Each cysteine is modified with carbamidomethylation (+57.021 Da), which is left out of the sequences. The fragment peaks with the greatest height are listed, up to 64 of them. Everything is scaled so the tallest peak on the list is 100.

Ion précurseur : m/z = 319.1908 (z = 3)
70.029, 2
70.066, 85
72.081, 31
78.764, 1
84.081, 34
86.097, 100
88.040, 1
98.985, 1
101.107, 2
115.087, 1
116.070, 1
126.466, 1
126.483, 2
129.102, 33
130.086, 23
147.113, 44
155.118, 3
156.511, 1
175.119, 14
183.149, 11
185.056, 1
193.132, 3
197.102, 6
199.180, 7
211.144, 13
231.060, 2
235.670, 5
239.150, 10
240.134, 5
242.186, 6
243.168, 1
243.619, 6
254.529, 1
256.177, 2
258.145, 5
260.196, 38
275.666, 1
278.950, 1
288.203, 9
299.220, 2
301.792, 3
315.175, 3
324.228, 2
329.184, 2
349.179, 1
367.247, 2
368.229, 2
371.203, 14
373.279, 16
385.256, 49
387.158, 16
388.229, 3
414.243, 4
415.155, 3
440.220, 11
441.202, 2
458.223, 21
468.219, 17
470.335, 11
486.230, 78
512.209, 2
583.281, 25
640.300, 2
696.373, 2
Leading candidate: VRDDPLLK [high, 99%]
Modified residues: none
Molecular formula: C42H74N12O13
Monoisotopic mass: 954.5498 Da
Share of listed intensity explained: 76%
Backbone bonds with an ion: 6 of 7
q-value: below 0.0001
Protein's organism: Sordaria macrospora
Residues whose order the peaks leave open: V1-R2
Explained peaks:
  70.066 imm P
  72.081 imm V
  84.081 imm K-17
  86.097 imm L/I
  88.040 imm D
  101.107 imm K
  129.102 y1-18
  130.086 y1-17
  147.113 y1
  183.149 internal PL-28
  211.144 internal PL
  231.060 internal DD
  235.670 y4(2+)
  239.150 b2-17
  242.186 y2-18
  243.168 y2-17
  243.619 b4(2+)
  256.177 b2
  260.196 y2
  324.228 internal PLL
  371.203 b3
  373.279 y3
  468.219 b4-18
  470.335 y4
  486.230 b4
  583.281 b5
  696.373 b6

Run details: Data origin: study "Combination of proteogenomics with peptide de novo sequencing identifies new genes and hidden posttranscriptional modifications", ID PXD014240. In terms of species, the sample is from Sordaria macrospora. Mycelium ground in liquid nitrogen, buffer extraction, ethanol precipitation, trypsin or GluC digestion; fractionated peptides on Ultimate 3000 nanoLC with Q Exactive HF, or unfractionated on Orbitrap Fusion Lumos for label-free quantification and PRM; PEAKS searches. Sample conditions: strain: R19027 (wild type); genotype: wild type; genome: PRJNA391581; material: mycelium; time: 7 days; medium: BMM liquid medium; method: trypsin digestion, pH 8. For digestion, trypsin was used.